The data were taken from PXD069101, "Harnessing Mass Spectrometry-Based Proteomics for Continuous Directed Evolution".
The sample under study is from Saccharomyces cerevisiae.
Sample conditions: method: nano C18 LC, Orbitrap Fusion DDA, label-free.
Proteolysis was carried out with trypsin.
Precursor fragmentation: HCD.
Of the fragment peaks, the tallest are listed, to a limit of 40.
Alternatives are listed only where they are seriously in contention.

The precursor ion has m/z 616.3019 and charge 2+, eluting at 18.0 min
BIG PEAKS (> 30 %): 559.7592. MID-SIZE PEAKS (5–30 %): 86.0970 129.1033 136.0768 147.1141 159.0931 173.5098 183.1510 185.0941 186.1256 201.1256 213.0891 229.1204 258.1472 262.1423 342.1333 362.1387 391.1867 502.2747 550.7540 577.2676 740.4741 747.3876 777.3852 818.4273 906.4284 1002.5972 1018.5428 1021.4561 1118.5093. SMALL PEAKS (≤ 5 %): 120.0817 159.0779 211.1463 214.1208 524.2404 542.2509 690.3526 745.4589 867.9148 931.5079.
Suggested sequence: IPDESLWEDK (prob. 0.99)
Molecular formula: C55H82N12O20 | Calculated mass: 1230.5768 Da | Share of listed intensity explained: 73% | Cleavages seen: 9 of 9 | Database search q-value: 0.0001 | Protein match: Phosphoserine aminotransferase (SER1, P33330) | Residues: 145-154 | Order not fixed by the main ion series: none
Peaks accounted for: Imm-L/I = 86.0970, y1-H2O+ = 129.1033, y1+ = 147.1141, Imm-W = 159.0931, a2+ = 183.1510, PD-CO internal = 185.0941, SL internal = 201.1256, b2+ = 211.1463, PD internal = 213.0891, y2+ = 262.1423, PDE internal = 342.1333, y3+ = 391.1867, b5-H2O+ = 524.2404, b5+ = 542.2509, y9-H2O++ = 550.7540, y9++ = 559.7592, y4+ = 577.2676, y5+ = 690.3526, y6+ = 777.3852, y7+ = 906.4284, y8+ = 1021.4561, y9+ = 1118.5093